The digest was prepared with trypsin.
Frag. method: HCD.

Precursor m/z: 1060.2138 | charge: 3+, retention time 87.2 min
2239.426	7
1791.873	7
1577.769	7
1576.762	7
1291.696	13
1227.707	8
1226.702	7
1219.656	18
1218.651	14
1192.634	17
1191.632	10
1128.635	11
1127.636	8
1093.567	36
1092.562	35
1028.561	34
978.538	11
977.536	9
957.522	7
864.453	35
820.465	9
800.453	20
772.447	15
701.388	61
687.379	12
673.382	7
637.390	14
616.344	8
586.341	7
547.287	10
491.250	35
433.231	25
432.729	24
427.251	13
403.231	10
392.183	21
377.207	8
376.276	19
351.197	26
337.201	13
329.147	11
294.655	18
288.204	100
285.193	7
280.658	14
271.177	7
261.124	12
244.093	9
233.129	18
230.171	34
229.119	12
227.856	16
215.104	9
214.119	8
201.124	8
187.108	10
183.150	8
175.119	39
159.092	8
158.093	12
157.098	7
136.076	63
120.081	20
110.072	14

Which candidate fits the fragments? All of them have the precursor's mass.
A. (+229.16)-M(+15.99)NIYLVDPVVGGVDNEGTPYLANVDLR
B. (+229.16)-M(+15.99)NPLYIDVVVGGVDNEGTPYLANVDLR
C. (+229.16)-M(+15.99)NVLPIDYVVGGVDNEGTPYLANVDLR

Choice B ((+229.16)-M(+15.99)NPLYIDVVVGGVDNEGTPYLANVDLR). Compare the matched b and y ions: 11 for A, 14 for B and 12 for C.

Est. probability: 0.99
Peak identities: 288.204 [y2+]; 136.076 [imm. Y]; 701.388 [b4+]; 175.119 [y1+]; 1093.567 [b7+ isotope]; 864.453 [b5+]; 1092.562 [b7+]; 491.250 [b2+]; 230.171 [cleaved tag]; 1028.561 [b7-CH4SO+]; 392.183 [int YID]; 800.453 [b5-CH4SO+]; 233.129 [int PY-CO]; 1219.656 [y11+ isotope]; 637.390 [b4-CH4SO+]; 1218.651 [y11+]; 427.251 [b2-CH4SO+]; 261.124 [int PY]; 158.093 [y1-NH3+]; 687.379 [y6+]; 229.119 [int ID]; 1128.635 [b8-CH4SO+ isotope]; 978.538 [b6+ isotope]; 329.147 [int VDN]; 187.108 [int DV-CO]; 1191.632 [b8+]; 403.231 [y3+]; 977.536 [b6+]; 215.104 [int DV]; 244.093 [int NE]; 377.207 [b1+]; 1227.707 [b9-CH4SO+ isotope]; 1127.636 [b8-CH4SO+]; 616.344 [y5+]; 214.119 [int NV]; 201.124 [int ID-CO]; 1226.702 [b9-CH4SO+]; 157.098 [int VG]; 1577.769 [y14+ isotope]; 271.177 [y2-NH3+]; 1576.762 [y14+]